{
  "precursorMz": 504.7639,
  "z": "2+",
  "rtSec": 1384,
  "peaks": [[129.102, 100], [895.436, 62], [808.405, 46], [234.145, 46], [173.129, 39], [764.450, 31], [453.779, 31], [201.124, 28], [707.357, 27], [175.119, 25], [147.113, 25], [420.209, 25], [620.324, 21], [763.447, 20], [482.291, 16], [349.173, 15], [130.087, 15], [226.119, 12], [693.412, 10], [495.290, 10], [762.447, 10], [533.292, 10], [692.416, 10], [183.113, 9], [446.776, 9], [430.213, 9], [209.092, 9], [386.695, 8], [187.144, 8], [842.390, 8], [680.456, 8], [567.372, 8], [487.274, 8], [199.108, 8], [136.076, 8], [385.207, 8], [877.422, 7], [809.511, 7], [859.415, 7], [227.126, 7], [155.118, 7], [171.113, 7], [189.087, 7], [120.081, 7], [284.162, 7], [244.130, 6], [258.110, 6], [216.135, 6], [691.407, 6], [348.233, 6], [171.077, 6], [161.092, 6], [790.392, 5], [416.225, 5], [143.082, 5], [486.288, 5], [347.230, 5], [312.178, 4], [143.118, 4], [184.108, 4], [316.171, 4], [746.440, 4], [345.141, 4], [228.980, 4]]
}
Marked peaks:
147.113 y1 +K
234.145 y2 +S
349.173 y3 +D
420.209 y4 +A
533.292 y5 +I
620.324 y6 +S
707.357 y7 +S
808.405 y8 +T
895.436 y9 +S
201.124 b2 +IS
129.102 y1-H2O
130.087 y1-NH3
216.135 y2-H2O
790.392 y8-H2O
877.422 y9-H2O
183.113 b2-H2O
284.162 b3-H2O
173.129 a2
161.092 int ST-CO
171.077 int ST-H2O
189.087 int ST
Possible sequences: {"ISTSSIADSK": 0.99}
Formula: C41H73N11O18; Theoretical neutral mass: 1007.5135 Da; Share of listed intensity explained: 57%; Backbone bonds with an ion: 9 of 9

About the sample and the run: Conditions of this sample: organism: Metallosphaera javensis and Candidatus Micrarchaeota ARM-1; material: whole cells; treatment: co-culture with symbiont ARM-1. The protease used was trypsin. The instrument in this experiment was Orbitrap Exploris 480; ions were fragmented by HCD.